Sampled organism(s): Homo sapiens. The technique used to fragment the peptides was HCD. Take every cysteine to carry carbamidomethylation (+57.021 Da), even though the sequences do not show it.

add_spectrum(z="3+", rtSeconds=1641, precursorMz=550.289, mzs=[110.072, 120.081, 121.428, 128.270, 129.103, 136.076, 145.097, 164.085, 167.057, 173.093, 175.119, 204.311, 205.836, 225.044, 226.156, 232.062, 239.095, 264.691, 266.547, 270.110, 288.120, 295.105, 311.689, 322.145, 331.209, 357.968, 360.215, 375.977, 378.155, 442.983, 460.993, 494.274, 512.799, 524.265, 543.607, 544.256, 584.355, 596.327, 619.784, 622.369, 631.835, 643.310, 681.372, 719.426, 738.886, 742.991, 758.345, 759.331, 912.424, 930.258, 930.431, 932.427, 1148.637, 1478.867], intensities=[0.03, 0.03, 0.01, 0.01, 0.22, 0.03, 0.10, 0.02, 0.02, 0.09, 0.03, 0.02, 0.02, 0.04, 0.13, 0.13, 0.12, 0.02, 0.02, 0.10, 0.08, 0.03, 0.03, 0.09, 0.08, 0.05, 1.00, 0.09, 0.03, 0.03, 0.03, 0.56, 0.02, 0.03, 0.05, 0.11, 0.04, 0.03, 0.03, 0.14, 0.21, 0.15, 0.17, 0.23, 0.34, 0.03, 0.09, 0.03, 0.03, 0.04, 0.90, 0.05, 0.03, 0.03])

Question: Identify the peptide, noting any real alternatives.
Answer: ATDVASRNDPKYVGR
Confidence: confident, 99%

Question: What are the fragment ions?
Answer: 175.119 y1+, 331.209 y3+, 494.274 y4+, 622.369 y5+, 311.689 y5++, 719.426 y6+, 360.215 y6++, 631.835 y11++, 681.372 y12++, 738.886 y13++, 173.093 b2+, 288.120 b3+, 930.431 b9+, 270.110 b3-H2O+, 912.424 b9-H2O+, 145.097 a2+, 226.156 int. PK, 136.076 immonium Y

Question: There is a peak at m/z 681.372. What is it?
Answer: m/z 681.372 is due to y12++, that is, the last 12 residues (VASRNDPKYVGR), charge 2+.